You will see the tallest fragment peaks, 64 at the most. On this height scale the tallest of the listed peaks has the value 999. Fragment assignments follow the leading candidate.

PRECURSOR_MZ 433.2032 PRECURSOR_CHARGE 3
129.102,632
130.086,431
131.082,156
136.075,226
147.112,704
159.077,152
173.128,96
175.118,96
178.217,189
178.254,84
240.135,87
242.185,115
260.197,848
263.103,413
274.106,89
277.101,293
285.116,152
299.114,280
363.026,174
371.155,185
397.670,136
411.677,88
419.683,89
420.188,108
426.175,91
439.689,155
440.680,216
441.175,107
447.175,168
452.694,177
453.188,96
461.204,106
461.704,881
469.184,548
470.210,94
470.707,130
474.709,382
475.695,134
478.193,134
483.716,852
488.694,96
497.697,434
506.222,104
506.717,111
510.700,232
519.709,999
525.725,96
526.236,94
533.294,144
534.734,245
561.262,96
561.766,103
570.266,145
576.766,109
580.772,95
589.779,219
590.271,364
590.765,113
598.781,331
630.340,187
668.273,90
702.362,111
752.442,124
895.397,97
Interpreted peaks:
| m/z | ion |
|---|---|
| 147.112 | y1+ +K |
| 260.197 | y2+ +L |
| 533.294 | y5+ +TGD |
| 630.340 | y6+ +P |
| 470.210 | y9++ +AE[+37.9469]A |
| 570.266 | y11++ +SI |
| 598.781 | y12++ +G |
| 159.077 | b2+ +TG |
| 129.102 | y1-H2O+ |
| 130.086 | y1-NH3+ |
| 242.185 | y2-H2O+ |
| 426.175 | y8-NH3++ |
| 461.204 | y9-H2O++ |
| 561.262 | y11-H2O++ |
| 589.779 | y12-H2O++ |
| 590.271 | y12-NH3++ |
| 131.082 | a2+ |
| 274.106 | internal TGD |
| 371.155 | internal PTGD |
| 561.766 | y11-H2O++ M+1 |
Best match: TGSIAEAPTGDLK + a calcium ion in place of two protons (+37.947 Da) (site open)
Match probability: 90%
Could also be: -
Observed mass: 1296.588 Da

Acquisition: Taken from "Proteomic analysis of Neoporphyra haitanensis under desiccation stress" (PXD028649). Sample source (organism): Pyropia haitanensis. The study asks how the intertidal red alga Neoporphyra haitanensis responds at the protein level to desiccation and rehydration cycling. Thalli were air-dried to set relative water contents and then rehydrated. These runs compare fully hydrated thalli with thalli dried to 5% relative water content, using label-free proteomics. Sample details: material: thalli; treatment: desiccation to 5% relative water content. Digestion was done with trypsin. Instrument = Orbitrap Fusion Lumos; fragmentation = HCD.